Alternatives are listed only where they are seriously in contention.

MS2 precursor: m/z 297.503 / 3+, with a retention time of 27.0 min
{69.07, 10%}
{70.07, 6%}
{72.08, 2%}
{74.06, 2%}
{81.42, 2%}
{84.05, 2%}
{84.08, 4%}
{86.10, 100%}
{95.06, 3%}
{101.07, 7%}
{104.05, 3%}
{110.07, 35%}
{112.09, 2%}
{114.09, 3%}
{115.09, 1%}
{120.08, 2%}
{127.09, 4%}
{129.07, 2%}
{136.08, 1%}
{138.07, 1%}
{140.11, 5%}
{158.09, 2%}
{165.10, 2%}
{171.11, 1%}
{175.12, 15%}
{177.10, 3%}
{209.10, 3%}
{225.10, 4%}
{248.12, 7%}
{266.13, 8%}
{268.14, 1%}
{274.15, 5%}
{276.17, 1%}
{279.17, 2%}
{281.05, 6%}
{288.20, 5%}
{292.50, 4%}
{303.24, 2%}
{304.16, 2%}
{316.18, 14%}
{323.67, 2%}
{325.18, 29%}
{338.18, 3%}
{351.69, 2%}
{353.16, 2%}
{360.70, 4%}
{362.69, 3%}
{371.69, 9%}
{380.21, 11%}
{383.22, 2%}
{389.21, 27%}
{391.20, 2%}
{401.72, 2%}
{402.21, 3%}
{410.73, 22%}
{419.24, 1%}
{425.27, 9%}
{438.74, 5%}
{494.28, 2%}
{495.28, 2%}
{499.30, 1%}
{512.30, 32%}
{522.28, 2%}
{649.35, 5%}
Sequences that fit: {"IGAHSHIR": "99%"}
Modifications: none; Share of listed intensity explained: 70%; Backbone bonds with an ion: 7 of 7; Protein: RuvB-like 2 (RUVBL2, Q9Y230); Position in protein: 22-29; Protein's organism: Homo sapiens; Neutral mass: 889.487 Da
Annotation: immonium L/I = 86.10; int(GA-28) = 101.07; immonium H = 110.07; immonium R-17 = 112.09; int(GA) = 129.07; y1-17 = 158.09; b2 = 171.11; y1 = 175.12; int(AH) = 209.10; int(HS) = 225.10; int(GAH) = 266.13; y2 = 288.20; y5-18^2+ = 316.18; y5^2+ = 325.18; int(SHI) = 338.18; y6-18^2+ = 351.69; int(GAHS) = 353.16; y6^2+ = 360.70; y7-18^2+ = 380.21; y7^2+ = 389.21; y3 = 425.27; y4-18 = 494.28; y4 = 512.30; y5 = 649.35

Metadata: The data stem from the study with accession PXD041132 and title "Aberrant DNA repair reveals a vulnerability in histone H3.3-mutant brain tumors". The sample is from Homo sapiens. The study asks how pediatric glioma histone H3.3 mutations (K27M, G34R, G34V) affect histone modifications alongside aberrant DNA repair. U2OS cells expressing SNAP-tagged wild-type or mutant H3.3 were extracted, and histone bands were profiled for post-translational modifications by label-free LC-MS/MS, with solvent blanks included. Sample conditions: strain: U2OS; material: cells (histone gel bands from total extract). Enzyme used for proteolysis: trypsin. Mass spectrometer: Q Exactive HF. Fragmentation method: HCD.